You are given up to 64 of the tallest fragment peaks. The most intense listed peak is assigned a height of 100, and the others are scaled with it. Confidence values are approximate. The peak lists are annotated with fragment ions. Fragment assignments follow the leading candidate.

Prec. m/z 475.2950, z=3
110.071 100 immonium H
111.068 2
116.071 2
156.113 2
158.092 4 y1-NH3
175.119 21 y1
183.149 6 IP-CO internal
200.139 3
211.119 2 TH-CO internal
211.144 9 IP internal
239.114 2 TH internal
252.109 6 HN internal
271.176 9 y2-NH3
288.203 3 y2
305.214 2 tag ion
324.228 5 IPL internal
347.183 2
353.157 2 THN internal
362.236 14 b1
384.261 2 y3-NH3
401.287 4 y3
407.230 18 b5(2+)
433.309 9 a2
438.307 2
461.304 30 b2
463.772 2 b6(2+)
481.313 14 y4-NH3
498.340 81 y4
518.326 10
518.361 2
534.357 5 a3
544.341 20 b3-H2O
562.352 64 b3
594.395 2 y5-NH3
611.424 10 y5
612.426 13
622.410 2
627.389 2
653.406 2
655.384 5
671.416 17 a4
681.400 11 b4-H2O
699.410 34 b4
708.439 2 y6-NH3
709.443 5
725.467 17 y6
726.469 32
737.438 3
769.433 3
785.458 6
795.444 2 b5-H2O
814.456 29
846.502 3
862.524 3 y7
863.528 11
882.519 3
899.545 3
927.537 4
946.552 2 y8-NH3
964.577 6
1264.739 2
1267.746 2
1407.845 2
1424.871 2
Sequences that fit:
- [+304.2071]-GVTHNIPLLR	99%
Calculated mass: 1422.8632 Da
Precursor error: -0.0 ppm
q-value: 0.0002
Species: Rattus norvegicus
Residues whose order the peaks leave open: none

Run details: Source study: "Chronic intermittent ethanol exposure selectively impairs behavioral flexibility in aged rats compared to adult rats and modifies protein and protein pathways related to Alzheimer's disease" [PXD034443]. Sample: Rattus norvegicus. Conditions of this sample: material: hippocampus; time: aged (70 weeks old at start); tmt mix: ethanol gavage and water gavage rats; fraction: 12. For digestion, trypsin was used. Source instrument: Q Exactive HF.